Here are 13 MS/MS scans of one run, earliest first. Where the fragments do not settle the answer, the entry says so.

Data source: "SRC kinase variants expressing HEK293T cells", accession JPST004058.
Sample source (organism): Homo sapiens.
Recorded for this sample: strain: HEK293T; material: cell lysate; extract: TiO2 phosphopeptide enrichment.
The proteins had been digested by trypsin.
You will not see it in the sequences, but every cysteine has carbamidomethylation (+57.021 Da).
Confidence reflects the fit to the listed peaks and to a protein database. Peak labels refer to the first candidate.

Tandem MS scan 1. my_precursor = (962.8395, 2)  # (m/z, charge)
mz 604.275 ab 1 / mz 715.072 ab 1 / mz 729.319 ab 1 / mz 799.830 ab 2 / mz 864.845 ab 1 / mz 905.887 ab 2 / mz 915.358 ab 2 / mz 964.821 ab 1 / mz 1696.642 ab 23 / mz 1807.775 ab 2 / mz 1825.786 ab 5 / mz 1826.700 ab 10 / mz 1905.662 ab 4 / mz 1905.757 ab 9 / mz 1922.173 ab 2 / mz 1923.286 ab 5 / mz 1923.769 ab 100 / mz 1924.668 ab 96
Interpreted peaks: precursor 1924.67, b_7 729.32
Candidate peptides:
- GDRGEVDS[+79.9663]NGSDGGEAS[+79.9663]R - doubtful, 25%
- GDRGEVDS[+79.9663]NGS[+79.9663]DGGEASR - doubtful, 20%
- GDRGEVDSNGS[+79.9663]DGGEAS[+79.9663]R - doubtful, 15%
- something else - tentative, 40%
The doubt is over which residue is modified.

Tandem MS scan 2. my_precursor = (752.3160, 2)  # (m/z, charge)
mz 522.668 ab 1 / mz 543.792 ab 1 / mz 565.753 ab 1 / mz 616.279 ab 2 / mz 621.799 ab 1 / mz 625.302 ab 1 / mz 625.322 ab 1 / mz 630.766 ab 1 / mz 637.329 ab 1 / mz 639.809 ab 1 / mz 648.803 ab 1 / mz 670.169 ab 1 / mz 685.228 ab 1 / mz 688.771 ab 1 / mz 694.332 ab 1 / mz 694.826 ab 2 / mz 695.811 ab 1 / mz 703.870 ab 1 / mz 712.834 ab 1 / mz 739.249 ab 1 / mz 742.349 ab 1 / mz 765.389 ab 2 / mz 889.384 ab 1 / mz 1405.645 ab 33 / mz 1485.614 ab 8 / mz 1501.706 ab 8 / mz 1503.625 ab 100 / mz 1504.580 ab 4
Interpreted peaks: precursor 1503.63, y_6 765.39, b_10-H3PO4^2+ 565.75, b_6 739.25
Candidate peptides:
- GNRES[+79.9663]DGFREEK - tentative, 60%
- something else - tentative, 40%

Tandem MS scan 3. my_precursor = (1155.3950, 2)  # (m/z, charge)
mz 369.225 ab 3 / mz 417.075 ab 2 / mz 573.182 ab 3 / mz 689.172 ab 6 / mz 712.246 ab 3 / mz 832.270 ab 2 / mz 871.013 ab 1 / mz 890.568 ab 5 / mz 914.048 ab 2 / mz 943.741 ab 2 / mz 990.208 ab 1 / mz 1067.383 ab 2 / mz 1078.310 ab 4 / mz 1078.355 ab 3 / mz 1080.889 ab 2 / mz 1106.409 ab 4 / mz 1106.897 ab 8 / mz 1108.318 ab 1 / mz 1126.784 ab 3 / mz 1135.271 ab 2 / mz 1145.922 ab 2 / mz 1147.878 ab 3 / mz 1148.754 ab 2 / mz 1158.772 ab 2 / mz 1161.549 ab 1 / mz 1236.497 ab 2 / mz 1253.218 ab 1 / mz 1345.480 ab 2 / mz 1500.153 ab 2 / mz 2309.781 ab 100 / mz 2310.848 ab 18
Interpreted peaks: precursor 2309.78, y_6 689.17, b_10 1106.41
Candidate peptides:
- EEGEDSMAQEEKEETGDDS[+79.9663]D - doubtful, 35%
- EEGEDSMAQEEKEET[+79.9663]GDDSD - doubtful, 20%
- something else - tentative, 45%
The doubt is over which residue is modified.

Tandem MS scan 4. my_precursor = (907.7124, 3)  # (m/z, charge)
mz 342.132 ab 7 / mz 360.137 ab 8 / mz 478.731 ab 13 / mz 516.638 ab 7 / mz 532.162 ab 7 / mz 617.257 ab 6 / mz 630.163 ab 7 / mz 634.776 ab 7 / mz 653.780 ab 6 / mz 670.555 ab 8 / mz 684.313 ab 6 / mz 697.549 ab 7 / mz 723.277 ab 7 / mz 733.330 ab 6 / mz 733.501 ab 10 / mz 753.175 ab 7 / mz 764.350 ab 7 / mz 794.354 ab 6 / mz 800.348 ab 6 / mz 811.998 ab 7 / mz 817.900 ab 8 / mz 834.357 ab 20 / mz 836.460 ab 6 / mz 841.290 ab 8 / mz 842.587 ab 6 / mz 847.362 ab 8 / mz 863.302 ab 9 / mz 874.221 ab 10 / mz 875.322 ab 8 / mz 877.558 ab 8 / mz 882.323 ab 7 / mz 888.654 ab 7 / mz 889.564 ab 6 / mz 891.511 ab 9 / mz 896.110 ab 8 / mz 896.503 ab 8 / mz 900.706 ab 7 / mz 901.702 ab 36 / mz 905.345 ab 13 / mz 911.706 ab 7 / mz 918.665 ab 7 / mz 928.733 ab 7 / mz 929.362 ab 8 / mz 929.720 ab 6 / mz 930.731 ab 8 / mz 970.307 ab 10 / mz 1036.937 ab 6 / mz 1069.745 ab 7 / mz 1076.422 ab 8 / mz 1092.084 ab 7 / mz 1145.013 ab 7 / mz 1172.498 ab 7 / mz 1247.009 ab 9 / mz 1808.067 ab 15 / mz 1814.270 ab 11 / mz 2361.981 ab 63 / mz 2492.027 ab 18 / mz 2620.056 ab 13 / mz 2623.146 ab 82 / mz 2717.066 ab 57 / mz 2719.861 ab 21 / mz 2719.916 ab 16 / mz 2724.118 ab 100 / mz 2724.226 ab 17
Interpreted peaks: y_22 2361.98, precursor-H2O^3+ 901.70, b_16-H3PO4^2+ 834.36, y_24 2620.06, y_9^2+ 478.73, y_20^2+ 1076.42, y_16^2+ 847.36, b_3 360.14, y_22-H2O^2+ 1172.50, b_3-H2O 342.13
Candidate peptides:
- TEEPLGS[+79.9663]PHPSGTVES[+79.9663]PGEGPQDTR - doubtful, 35%
- TEEPLGS[+79.9663]PHPSGT[+79.9663]VESPGEGPQDTR - doubtful, 10%
- something else - tentative, 55%
The doubt is over which residue is modified.

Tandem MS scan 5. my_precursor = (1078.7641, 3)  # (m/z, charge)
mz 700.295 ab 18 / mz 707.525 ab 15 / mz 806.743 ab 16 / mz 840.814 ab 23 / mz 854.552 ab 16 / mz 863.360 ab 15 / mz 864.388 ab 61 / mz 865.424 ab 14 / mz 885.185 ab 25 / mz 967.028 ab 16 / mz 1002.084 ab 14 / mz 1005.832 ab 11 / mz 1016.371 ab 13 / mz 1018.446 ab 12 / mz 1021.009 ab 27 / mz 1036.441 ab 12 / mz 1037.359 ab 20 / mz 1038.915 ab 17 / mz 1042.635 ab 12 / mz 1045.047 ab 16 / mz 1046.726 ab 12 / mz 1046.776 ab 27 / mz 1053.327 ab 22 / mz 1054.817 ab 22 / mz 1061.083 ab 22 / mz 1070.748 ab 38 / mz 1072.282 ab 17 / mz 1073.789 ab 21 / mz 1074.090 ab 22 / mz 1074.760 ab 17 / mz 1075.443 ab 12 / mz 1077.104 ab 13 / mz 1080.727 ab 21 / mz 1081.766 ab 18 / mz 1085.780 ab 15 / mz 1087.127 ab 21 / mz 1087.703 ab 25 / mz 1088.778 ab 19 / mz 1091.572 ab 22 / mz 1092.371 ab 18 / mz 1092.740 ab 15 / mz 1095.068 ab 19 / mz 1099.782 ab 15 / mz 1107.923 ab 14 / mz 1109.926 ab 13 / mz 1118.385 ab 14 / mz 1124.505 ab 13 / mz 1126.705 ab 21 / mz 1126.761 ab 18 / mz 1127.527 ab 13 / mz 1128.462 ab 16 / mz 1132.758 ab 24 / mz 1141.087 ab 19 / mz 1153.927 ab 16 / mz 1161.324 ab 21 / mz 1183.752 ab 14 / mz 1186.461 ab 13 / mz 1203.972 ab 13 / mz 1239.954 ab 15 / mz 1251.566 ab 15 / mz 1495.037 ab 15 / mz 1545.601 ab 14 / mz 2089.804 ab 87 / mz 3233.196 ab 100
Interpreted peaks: y_19 2089.80, b_6 700.30, b_10-NH3 1128.46, y_14 1545.60, y_22^2+ 1203.97, y_20^2+ 1109.93
Candidate peptides:
- QEAQNEQTSEPSNMDGNS[+79.9663]GDADCFQPAVK - tentative, 55%
- something else - tentative, 45%

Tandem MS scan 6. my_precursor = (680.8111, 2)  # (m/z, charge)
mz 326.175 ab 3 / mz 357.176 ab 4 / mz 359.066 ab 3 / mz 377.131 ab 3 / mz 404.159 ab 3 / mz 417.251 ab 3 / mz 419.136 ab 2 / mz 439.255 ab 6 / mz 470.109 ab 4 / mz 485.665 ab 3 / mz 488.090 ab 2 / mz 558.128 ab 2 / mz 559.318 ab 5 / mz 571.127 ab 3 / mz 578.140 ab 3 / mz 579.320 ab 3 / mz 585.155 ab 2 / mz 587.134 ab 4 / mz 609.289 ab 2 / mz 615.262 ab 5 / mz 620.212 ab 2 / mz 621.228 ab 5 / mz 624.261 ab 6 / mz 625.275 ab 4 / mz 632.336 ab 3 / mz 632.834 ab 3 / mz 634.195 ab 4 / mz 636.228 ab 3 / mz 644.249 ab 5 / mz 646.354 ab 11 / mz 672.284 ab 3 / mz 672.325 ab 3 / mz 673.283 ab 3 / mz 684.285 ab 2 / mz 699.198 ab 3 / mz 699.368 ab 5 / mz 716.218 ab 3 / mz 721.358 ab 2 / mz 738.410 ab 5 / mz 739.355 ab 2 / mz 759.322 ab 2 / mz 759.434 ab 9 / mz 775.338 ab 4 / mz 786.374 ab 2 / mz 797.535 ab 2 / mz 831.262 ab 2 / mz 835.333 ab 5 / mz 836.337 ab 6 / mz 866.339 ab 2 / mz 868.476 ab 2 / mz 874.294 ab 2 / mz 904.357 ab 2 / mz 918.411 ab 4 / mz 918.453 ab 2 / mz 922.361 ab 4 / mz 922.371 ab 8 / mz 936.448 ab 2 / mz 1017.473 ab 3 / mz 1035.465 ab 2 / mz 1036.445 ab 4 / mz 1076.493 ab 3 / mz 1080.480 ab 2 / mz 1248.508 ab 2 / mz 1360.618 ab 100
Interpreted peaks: precursor 1360.62, y_8 922.37, b_4 439.26, y_11^2+ 624.26, y_7 835.33, y_11-H2O^2+ 615.26, precursor-NH3^2+ 672.28, b_6-H2O 579.32, b_3 326.18, y_9 1035.47, y_8-H2O 904.36
Candidate peptides:
- LPDISATY[+79.9663]ASSR - leaning, 75%
- LPDISATYAS[+79.9663]SR - doubtful, 5%
- LPDISATYASS[+79.9663]R - doubtful, 5%
- something else - doubtful, 15%
The doubt is over which residue is modified.

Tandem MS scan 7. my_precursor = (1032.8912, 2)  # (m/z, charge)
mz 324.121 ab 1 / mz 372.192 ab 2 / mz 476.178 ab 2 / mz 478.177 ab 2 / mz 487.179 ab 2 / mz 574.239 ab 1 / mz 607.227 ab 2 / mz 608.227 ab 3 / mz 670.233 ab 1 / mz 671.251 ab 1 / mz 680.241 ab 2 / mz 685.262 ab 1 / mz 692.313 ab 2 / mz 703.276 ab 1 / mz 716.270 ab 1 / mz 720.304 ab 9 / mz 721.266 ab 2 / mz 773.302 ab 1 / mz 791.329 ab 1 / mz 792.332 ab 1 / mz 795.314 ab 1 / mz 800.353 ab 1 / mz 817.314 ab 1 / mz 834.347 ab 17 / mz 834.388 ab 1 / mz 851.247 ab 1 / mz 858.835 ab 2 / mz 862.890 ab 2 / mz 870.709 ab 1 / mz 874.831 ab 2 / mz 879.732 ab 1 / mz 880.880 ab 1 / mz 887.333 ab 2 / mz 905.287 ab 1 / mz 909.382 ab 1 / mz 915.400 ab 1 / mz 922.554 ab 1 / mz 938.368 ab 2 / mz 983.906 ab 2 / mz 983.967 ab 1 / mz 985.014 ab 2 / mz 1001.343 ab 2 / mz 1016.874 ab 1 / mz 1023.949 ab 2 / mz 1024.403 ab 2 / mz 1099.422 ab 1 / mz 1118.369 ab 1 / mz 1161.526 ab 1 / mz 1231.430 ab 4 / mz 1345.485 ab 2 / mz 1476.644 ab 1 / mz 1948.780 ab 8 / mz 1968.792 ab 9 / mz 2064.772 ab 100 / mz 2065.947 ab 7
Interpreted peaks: precursor 2064.77, b_7 834.35, b_6 720.30, y_10 1231.43, a_6 692.31, b_5 607.23, y_12-NH3^2+ 721.27, y_11 1345.49, precursor-H3PO4^2+ 983.91, b_4 478.18, b_6-NH3 703.28, b_7-NH3 817.31
Candidate peptides:
- MSMQELNPETS[+79.9663]TDCDAR - tentative, 45%
- MSMQELNPETST[+79.9663]DCDAR - doubtful, 20%
- MSMQELNPET[+79.9663]STDCDAR - doubtful, 20%
The doubt is over which residue is modified.

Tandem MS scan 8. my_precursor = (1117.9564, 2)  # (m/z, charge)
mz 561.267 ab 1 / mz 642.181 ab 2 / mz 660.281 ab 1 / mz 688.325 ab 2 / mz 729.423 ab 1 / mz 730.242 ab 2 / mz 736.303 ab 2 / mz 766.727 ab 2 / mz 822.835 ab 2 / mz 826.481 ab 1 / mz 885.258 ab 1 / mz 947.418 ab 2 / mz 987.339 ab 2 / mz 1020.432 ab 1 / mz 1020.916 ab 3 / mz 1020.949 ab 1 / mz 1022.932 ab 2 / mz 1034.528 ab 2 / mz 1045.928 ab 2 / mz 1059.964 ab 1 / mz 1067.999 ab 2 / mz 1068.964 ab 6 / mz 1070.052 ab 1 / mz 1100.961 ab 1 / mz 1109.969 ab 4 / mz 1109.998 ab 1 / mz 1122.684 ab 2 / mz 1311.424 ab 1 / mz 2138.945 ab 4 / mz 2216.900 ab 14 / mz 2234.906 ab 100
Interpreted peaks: precursor 2234.91, precursor-H3PO4^2+ 1068.96, y_16-H3PO4^2+ 947.42, y_6 729.42, b_7 885.26, y_7 826.48
Candidate peptides:
- ENPY[+79.9663]GEDDNKS[+79.9663]PFPLQPK - tentative, 60%
- something else - tentative, 40%

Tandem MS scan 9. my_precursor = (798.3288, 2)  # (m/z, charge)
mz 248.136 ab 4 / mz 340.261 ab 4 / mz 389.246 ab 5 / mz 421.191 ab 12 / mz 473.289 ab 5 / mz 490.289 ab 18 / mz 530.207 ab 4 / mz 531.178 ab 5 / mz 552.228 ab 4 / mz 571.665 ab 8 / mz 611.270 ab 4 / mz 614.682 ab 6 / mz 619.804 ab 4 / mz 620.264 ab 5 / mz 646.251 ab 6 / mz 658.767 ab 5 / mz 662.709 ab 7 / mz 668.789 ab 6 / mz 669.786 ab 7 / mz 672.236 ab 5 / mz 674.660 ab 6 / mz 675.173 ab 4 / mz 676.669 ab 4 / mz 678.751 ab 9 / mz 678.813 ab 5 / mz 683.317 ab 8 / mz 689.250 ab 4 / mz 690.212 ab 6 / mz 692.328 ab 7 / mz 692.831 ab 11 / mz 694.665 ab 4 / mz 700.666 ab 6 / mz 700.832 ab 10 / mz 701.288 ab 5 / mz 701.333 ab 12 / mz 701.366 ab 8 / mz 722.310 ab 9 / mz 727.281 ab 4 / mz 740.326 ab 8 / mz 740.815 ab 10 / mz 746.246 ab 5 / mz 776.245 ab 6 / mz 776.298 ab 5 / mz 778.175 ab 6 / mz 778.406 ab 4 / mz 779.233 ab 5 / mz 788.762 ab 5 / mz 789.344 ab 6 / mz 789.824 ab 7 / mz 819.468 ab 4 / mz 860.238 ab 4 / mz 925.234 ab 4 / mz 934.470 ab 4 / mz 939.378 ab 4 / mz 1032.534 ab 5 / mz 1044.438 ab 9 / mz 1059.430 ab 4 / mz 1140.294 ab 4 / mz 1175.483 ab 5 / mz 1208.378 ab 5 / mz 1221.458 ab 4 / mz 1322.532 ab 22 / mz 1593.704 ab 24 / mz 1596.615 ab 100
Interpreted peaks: y_11 1322.53, b_3 421.19, y_9 1044.44, precursor-NH3^2+ 789.82, y_10 1175.48, b_4 552.23, y_8-H2O 939.38
Candidate peptides:
- CIFMSETQSS[+79.9663]PTK - tentative, 60%
- CIFMSETQS[+79.9663]SPTK - doubtful, 15%
- CIFMSETQSSPT[+79.9663]K - doubtful, 10%
- something else - doubtful, 15%
The doubt is over which residue is modified.

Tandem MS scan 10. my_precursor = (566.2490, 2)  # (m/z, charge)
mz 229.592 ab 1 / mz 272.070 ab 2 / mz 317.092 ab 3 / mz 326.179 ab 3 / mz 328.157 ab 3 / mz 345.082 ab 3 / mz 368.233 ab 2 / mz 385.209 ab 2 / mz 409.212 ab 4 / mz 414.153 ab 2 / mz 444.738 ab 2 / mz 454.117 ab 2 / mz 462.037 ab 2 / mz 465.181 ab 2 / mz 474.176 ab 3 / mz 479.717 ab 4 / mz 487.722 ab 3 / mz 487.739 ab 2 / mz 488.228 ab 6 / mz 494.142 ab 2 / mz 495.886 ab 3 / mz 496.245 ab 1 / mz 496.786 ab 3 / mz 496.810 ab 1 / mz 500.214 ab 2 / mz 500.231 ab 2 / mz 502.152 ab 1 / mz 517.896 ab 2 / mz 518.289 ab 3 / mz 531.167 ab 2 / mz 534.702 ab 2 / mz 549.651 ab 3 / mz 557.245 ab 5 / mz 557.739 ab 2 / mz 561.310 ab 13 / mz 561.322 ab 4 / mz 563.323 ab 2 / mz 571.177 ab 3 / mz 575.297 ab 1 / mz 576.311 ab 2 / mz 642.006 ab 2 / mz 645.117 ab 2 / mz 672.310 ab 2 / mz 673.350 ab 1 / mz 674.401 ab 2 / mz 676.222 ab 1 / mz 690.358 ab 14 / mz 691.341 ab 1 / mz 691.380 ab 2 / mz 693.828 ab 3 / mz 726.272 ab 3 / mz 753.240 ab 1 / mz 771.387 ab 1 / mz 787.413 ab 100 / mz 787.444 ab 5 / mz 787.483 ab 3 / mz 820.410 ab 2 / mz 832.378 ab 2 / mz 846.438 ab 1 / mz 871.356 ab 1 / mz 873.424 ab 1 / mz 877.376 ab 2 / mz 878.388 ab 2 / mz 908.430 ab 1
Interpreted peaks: y_6 787.41, y_5 690.36, y_4 561.31, precursor-H2O^2+ 557.25, a_2 317.09, b_2 345.08, b_4 571.18, y_7^2+ 444.74, y_6-H2O^2+ 385.21, precursor-NH3^2+ 557.74
Candidate peptides:
- Y[+79.9663]TPESLWR - tentative, 60%
- YT[+79.9663]PESLWR - doubtful, 30%
The doubt is over which residue is modified.

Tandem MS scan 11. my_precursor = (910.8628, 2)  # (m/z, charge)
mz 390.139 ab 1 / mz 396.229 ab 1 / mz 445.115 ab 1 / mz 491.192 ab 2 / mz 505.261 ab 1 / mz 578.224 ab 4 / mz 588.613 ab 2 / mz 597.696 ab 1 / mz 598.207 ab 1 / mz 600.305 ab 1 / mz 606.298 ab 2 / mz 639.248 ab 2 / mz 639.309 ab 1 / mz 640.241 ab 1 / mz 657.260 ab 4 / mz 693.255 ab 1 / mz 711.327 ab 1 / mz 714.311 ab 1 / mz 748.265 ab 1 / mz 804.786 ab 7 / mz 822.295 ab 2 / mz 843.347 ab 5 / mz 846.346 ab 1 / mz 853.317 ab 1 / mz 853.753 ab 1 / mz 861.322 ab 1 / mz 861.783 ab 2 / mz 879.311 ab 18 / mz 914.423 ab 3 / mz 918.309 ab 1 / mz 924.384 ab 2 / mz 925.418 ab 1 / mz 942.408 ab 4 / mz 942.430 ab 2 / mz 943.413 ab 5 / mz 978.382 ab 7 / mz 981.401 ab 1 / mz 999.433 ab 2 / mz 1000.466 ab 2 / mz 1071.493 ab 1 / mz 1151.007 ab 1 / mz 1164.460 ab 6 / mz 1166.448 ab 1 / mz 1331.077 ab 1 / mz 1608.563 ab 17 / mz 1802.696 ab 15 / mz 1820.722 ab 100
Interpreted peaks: precursor 1820.72, y_7 879.31, y_12 1608.56, y_12^2+ 804.79, y_8 978.38, y_9 1164.46, b_6 843.35, b_5 657.26, y_4 578.22, b_7 942.41, a_7 914.42, y_6 822.30, b_7-H2O 924.38, b_8 999.43, y_3 491.19, b_5-H2O 639.25, y_2 390.14, int NSY[+79.9663] 445.12, b_5-NH3 640.24, y_5 693.26, b_4-H2O 396.23, y_13^2+ 861.32
Candidate peptides:
- VLNSY[+79.9663]WVGEDSTY[+79.9663]K - confident, 99%
Matched intensity: 79%; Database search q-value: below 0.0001; Order not shown by the fragments: N3-Y5, Y13-K14

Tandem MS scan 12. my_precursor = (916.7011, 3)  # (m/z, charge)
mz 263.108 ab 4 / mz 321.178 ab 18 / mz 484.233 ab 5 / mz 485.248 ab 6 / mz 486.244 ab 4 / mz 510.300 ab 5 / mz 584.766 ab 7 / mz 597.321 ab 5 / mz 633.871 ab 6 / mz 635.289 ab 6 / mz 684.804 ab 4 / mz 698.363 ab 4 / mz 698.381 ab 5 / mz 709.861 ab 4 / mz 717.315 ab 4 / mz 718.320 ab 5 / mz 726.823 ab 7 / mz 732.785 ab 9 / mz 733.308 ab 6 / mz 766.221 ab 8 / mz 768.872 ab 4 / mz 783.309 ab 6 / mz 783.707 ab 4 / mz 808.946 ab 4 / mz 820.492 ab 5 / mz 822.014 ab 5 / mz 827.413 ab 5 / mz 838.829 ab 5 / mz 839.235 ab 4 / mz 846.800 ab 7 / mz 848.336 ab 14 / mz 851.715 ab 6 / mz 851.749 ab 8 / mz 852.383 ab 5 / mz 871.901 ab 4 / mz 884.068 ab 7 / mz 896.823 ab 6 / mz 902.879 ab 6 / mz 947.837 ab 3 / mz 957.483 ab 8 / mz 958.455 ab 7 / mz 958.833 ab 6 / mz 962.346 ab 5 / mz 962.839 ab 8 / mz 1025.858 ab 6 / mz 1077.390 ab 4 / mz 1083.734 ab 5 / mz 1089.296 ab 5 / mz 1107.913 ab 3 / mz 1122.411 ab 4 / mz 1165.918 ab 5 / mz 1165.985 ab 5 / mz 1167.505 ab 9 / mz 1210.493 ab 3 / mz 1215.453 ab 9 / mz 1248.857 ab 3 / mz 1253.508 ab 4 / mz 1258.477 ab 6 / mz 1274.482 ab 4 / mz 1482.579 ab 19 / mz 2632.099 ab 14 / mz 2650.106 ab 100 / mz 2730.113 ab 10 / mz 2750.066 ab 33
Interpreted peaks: y_12 1482.58, y_3 321.18, b_12-H3PO4^2+ 732.79, b_10-H3PO4^2+ 584.77, b_13-H3PO4^2+ 783.31, b_14^2+ 896.82, b_16^2+ 1025.86, y_4 484.23, y_7 827.41, y_6 698.38, y_5 597.32, y_20^2+ 1274.48
Candidate peptides:
- SLLS[+79.9663]HEFQDET[+79.9663]DTEEETLYSSK - doubtful, 35%
- S[+79.9663]LLSHEFQDET[+79.9663]DTEEETLYSSK - doubtful, 25%
- SLLS[+79.9663]HEFQDETDT[+79.9663]EEETLYSSK - doubtful, 20%
- SLLSHEFQDET[+79.9663]DT[+79.9663]EEETLYSSK - doubtful, 5%
- something else - doubtful, 15%
The doubt is over which residue is modified.

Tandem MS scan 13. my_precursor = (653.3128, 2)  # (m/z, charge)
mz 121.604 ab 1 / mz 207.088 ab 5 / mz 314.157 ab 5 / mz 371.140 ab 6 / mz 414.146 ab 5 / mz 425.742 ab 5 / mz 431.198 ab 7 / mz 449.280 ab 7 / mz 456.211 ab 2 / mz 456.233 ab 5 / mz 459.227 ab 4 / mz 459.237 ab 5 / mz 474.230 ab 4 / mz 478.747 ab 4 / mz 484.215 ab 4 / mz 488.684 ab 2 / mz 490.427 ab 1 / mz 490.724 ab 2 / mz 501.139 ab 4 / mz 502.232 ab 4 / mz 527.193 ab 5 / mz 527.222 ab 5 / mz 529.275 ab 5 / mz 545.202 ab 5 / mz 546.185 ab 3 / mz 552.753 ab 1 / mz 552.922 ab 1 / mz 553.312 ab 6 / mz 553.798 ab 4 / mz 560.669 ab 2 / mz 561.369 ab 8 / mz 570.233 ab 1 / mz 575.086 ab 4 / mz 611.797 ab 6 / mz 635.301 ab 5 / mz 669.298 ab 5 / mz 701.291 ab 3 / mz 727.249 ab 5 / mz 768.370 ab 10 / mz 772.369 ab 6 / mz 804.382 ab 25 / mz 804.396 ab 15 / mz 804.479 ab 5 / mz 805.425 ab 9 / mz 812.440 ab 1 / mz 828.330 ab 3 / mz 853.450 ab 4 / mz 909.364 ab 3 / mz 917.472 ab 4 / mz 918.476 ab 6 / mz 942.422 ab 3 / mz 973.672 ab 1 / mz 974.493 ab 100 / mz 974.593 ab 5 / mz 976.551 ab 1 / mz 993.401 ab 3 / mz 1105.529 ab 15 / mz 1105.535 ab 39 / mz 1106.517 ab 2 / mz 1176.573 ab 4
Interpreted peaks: y_8 974.49, y_9 1105.54, y_6 804.40, b_4-H2O 371.14, int GIY[+79.9663]I 527.22, int Y[+79.9663]IST 545.20, y_7^2+ 459.24, b_6-H2O 727.25, b_5 502.23, y_10 1176.57, y_7 917.47, y_8-H2O^2+ 478.75
Candidate peptides:
- EAMGIY[+79.9663]ISTLK - confident, 99%
Matched intensity: 46%; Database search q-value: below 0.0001; Order not shown by the fragments: Y6-K11